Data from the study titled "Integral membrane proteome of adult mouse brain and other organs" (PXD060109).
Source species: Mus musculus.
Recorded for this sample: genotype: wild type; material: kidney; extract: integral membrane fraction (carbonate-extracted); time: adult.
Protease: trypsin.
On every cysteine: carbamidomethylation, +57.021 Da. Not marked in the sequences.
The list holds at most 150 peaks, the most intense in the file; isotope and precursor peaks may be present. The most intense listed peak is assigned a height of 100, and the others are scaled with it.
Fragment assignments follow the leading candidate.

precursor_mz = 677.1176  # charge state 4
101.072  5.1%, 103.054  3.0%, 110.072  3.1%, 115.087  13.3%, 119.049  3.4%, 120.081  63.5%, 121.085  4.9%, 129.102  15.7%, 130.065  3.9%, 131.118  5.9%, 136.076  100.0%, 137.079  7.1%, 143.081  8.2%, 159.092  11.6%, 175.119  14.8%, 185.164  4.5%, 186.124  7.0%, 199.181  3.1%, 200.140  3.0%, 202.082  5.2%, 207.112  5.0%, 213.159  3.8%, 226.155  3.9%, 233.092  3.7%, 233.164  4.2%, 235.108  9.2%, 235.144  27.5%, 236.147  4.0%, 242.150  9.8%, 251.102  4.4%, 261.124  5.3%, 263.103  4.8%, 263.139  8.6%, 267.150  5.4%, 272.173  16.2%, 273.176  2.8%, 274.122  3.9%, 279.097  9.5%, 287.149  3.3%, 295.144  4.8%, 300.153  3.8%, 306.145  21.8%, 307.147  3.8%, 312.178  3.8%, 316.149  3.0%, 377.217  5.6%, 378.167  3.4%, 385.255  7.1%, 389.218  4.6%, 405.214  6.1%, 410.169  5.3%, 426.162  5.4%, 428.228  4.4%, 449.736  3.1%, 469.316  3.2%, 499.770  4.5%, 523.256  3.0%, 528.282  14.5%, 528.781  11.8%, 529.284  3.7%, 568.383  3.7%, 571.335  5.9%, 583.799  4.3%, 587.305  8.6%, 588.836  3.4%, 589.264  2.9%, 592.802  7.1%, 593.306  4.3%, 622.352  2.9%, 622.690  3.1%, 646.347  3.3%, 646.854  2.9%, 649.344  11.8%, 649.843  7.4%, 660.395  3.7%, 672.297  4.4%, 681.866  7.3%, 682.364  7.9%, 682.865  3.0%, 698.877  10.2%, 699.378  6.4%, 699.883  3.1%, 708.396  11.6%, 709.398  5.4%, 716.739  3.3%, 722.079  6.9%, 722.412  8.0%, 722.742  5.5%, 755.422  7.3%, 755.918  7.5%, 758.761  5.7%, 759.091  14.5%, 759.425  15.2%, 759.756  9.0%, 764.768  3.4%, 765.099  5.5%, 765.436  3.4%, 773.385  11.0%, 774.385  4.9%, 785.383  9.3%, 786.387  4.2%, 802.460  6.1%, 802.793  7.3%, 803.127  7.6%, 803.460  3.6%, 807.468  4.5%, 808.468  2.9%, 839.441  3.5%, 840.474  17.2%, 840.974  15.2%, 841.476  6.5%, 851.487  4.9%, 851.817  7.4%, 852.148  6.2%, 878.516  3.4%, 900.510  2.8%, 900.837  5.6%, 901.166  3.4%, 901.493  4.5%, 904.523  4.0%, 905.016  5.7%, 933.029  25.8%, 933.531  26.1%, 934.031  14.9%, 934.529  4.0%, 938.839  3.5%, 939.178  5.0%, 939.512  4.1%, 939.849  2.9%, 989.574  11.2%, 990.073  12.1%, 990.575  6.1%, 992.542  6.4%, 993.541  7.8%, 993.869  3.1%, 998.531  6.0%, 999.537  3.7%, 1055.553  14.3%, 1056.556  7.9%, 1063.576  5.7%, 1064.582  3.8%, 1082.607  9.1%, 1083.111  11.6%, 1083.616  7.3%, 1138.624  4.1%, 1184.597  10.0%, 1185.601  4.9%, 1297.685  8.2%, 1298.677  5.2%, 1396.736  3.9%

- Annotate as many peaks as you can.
  110.072 Imm-H
159.092 Imm-W
175.119 y1
272.173 y2
273.176 y2 M+1
274.122 b2
385.255 y3
571.335 y4
588.836 y10++
589.264 b5
646.347 y11++
646.854 y11++ M+1
681.866 y12++
682.364 y12++ M+1
682.865 y12++ M+2
708.396 y5
709.398 y5 M+1
785.383 b7-H2O
786.387 b7-H2O M+1
807.468 y6
808.468 y6 M+1
992.542 y8
993.541 y18-H2O++
1063.576 y9
1064.582 y9 M+1
1396.736 b13-H2O

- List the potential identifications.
  ICSEVLTLLSNLADLANAVHWLPR
Probability correct: 0.99
Not ruled out: none found
Another precursor seems to contribute: AAYVYDFFLQWIGKGLLVLEGPKWFQHR (5+), giving b2 143.081, b3 306.145, y2 312.178, b4 405.214, y4 587.305, y5 773.385, y7 998.531, y8 1055.553, y9 1184.597, y10 1297.685